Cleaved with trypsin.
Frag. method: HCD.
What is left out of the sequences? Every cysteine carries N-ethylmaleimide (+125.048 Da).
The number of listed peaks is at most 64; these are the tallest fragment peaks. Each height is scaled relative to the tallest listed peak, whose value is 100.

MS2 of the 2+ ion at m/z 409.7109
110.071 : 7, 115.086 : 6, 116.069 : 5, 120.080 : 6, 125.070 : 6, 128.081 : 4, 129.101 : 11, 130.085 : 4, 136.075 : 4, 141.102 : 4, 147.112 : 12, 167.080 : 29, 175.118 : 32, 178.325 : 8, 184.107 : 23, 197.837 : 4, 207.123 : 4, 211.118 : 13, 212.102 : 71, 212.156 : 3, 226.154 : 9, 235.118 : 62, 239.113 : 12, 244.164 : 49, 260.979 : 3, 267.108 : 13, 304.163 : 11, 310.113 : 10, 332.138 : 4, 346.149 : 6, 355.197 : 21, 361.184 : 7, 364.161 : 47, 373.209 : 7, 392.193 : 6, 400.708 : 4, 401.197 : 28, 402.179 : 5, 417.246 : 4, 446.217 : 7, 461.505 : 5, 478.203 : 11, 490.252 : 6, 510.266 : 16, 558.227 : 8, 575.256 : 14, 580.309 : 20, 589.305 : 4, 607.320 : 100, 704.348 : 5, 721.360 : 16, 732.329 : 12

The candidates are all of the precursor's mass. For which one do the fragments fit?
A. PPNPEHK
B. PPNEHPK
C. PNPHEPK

The answer is C, PNPHEPK. How many b and y ions does each candidate match? 4 for A, 6 for B and 11 for C.

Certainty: 0.99
Peak labels:
imm. H: 110.071
y1-H2O: 129.101
y1-NH3: 130.085
y1: 147.112
a2: 184.107
internal-PH-CO: 207.123
b2: 212.102
y2-H2O: 226.154
internal-PH: 235.118
internal-HE-CO: 239.113
y2: 244.164
internal-HE: 267.108
y5²⁺: 304.163
internal-PHE-H2O: 346.149
y3-H2O: 355.197
y6²⁺: 361.184
internal-PHE: 364.161
y3: 373.209
parent-H2O²⁺: 400.708
parent-NH3²⁺: 401.197
b4: 446.217
internal-NPHE: 478.203
y4: 510.266
b5-NH3: 558.227
b5: 575.256
y5-H2O: 589.305
y5: 607.320
y6: 721.360